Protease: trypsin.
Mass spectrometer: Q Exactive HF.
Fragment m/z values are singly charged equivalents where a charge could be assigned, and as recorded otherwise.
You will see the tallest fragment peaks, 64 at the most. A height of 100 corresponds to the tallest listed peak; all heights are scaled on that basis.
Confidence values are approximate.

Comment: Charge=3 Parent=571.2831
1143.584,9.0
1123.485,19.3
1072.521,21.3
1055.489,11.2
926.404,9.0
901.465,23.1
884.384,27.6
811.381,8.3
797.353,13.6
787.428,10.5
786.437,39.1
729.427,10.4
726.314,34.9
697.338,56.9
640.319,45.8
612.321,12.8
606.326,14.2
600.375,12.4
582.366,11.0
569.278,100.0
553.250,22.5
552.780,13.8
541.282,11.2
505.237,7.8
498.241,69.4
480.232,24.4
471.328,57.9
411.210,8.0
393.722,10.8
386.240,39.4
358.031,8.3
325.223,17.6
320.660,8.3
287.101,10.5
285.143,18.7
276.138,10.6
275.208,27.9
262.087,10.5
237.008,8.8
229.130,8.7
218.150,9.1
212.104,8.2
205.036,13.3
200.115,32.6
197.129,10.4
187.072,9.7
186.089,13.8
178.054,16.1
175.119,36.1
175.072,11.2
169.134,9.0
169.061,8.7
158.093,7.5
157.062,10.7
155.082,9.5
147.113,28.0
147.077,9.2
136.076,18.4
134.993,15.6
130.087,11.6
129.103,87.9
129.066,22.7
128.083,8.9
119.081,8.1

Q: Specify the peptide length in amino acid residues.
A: Its length is 16 residues.

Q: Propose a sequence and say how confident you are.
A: [Carbamyl]-RPNSAAGNDGEEPVKK (90%)

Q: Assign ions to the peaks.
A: 129.066 [int(AG)], 129.103 [y1-H2O], 130.087 [y1-NH3], 147.113 [y1], 169.061 [int(GE-H2O)], 169.134 [int(PV-CO)], 187.072 [int(GE)], 197.129 [int(PV)], 200.115 [b1], 212.104 [int(PN)], 275.208 [y2], 276.138 [b5-H2O++], 285.143 [b5++], 287.101 [int(GND)], 320.660 [b6++], 325.223 [int(PVK)], 393.722 [y7++], 411.210 [b3], 471.328 [y4], 480.232 [b4-H2O], 498.241 [b4], 541.282 [a5], 569.278 [b5], 582.366 [y5-H2O], 600.375 [y5], 612.321 [a6], 640.319 [b6], 697.338 [b7], 786.437 [y7], 811.381 [b8], 901.465 [y8], 926.404 [b9], 1055.489 [y10-NH3], 1072.521 [y10]

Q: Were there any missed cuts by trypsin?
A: Count: 1. Location: after K15.

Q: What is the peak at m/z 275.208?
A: Assignment for m/z 275.208: y2, i.e. the last 2 residues (KK), charge 1+.

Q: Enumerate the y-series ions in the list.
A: y1, y2, y4, y5, y7, y8 and y10.

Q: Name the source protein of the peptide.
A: Nucleolar protein 6 (NOP6, Q07623, Saccharomyces cerevisiae), residues 42 to 57.